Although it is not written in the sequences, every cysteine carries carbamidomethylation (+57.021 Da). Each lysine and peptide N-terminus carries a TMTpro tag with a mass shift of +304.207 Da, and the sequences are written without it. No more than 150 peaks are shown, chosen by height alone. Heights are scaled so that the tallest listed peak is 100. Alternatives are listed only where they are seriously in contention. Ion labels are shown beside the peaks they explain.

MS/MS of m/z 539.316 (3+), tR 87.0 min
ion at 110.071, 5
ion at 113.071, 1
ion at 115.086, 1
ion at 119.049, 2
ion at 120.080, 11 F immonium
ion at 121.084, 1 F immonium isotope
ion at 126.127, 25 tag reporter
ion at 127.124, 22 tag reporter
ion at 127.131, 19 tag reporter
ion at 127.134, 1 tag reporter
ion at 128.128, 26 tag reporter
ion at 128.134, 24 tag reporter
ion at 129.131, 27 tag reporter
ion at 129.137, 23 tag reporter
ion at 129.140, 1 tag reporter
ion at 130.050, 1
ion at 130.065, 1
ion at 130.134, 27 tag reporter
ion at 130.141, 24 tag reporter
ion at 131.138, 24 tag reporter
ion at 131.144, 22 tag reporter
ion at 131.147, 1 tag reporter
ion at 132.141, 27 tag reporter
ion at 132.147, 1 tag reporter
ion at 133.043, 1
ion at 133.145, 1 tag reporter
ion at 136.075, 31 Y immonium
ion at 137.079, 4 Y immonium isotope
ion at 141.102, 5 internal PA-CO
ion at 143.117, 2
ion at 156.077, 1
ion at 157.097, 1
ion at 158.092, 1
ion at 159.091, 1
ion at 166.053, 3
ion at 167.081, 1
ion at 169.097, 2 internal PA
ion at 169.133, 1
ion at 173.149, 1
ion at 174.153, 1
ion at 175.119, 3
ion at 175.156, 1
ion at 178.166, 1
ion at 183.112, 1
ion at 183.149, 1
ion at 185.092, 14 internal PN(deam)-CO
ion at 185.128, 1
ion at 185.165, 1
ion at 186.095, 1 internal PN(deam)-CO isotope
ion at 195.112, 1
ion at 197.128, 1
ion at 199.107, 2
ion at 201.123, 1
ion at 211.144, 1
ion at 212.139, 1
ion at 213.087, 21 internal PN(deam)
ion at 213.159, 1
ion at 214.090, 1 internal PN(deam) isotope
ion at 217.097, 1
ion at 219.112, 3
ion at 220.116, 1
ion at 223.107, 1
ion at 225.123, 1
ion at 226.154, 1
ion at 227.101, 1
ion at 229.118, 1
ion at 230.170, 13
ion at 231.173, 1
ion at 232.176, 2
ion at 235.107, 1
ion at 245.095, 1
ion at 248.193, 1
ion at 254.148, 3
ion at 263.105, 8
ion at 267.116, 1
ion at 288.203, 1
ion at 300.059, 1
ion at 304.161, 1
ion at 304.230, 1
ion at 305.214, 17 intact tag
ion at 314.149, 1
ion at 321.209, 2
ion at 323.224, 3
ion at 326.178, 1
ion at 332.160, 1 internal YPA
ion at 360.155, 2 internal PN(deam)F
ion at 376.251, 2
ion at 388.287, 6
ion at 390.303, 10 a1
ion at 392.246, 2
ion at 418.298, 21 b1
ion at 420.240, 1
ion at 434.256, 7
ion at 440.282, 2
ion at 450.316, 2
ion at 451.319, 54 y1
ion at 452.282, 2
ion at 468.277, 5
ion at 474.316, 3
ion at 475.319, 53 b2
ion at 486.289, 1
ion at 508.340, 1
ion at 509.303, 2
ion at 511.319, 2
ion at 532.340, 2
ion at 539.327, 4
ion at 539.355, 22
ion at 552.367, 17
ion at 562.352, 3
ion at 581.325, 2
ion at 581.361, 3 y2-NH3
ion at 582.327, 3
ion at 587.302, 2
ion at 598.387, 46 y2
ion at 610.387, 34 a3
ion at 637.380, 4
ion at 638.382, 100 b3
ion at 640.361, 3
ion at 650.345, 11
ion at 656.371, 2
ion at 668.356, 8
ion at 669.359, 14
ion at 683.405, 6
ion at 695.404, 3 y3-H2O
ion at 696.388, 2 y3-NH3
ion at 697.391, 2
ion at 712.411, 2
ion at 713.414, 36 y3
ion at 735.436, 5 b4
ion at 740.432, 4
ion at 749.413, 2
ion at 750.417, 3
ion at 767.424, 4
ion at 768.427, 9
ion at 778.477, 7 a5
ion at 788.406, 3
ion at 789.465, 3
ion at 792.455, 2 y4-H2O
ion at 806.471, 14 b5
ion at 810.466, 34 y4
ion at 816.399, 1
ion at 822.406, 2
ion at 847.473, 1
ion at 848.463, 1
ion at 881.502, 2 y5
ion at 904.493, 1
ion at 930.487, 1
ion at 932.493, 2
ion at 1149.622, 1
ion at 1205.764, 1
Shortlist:
* IGYPAPN(deam)FK (99%)
Formula: C65[13C]14H120N12[15N]4O19; Share of listed intensity explained: 76%; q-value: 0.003; Taxon: Mus musculus; Precursor neutral mass: 1614.926 Da; Order taken from the database: none

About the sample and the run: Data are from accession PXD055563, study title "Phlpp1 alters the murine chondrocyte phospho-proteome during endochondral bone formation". Organism of origin: Mus musculus. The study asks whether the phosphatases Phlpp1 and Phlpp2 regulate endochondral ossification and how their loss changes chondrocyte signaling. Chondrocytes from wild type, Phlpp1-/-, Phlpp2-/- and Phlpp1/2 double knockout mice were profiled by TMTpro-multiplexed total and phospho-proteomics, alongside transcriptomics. Experimental condition: material: chondrocytes; extract: total protein (unenriched); fraction: 12. Cleaved with trypsin. Which instrument? Orbitrap Fusion Lumos.